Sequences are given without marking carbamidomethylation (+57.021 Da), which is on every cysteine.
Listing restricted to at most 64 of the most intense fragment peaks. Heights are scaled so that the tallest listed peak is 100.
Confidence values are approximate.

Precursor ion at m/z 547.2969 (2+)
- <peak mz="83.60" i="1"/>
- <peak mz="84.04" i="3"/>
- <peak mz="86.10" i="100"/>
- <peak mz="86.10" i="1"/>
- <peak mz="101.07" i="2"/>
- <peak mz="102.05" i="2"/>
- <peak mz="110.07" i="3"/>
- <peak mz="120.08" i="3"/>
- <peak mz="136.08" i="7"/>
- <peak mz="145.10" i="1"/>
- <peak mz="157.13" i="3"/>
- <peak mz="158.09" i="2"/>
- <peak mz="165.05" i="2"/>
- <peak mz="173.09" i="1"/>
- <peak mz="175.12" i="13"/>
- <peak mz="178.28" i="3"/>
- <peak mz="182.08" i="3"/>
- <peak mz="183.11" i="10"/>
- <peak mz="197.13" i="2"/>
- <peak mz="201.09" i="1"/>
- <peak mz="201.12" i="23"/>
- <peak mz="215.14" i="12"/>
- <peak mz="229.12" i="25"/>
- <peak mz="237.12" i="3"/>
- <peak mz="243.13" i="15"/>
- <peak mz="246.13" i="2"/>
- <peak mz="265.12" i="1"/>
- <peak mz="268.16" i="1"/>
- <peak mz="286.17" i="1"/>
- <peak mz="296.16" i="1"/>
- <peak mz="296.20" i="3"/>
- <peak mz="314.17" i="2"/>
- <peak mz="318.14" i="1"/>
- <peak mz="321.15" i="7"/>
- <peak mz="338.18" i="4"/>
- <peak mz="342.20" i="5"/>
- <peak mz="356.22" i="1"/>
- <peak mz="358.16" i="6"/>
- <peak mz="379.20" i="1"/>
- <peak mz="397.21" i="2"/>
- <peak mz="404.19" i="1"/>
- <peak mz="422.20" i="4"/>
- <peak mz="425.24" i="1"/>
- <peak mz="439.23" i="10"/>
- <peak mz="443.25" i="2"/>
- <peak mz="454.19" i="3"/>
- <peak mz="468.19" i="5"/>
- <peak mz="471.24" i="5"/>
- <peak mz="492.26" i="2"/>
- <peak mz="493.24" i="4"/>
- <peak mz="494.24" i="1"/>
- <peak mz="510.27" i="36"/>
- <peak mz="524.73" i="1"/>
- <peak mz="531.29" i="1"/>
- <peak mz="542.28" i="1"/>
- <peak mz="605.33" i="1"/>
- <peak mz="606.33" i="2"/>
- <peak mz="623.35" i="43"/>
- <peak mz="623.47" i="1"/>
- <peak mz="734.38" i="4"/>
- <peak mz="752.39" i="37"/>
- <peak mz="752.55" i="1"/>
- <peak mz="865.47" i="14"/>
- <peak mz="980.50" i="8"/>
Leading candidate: LDIEIATYR
Confidence in the match: uncertain
Runners-up: LDLEIATYR, uncertain
Leucine and isoleucine cannot be told apart here.
Observed mass: 1092.579 Da
Explained peaks, taking the likeliest candidate:
m/z 84.04: imm(E-H2O)
m/z 86.10: imm(L/I)
m/z 102.05: imm(E)
m/z 136.08: imm(Y)
m/z 145.10: internal-AT-CO
m/z 158.09: y1-NH3
m/z 173.09: internal-AT
m/z 175.12: y1
m/z 201.12: a2
m/z 215.14: internal-IE-CO
m/z 229.12: b2
m/z 237.12: internal-TY-CO
m/z 243.13: internal-IE
m/z 265.12: internal-TY
m/z 268.16: internal-IAT-H2O
m/z 286.17: internal-IAT
m/z 296.16: internal-EIA-H2O
m/z 314.17: internal-EIA
m/z 321.15: y2-NH3
m/z 338.18: y2
m/z 342.20: b3
m/z 356.22: internal-IEI
m/z 358.16: internal-DIE
m/z 422.20: y3-NH3
m/z 439.23: y3
m/z 443.25: a4
m/z 471.24: b4
m/z 492.26: y4-H2O
m/z 493.24: y4-NH3
m/z 510.27: y4
m/z 605.33: y5-H2O
m/z 606.33: y5-NH3
m/z 623.35: y5
m/z 734.38: y6-H2O
m/z 752.39: y6
m/z 865.47: y7
m/z 980.50: y8

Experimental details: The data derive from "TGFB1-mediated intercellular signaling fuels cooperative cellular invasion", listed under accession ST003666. Source organism: Homo sapiens. Recorded for this sample: material: conditioned medium; strain: leader subpopulation. The peptides result from digestion with trypsin. Spectra were acquired by HCD fragmentation; the instrument was Thermo Orbitrap Fusion Lumos Tribrid.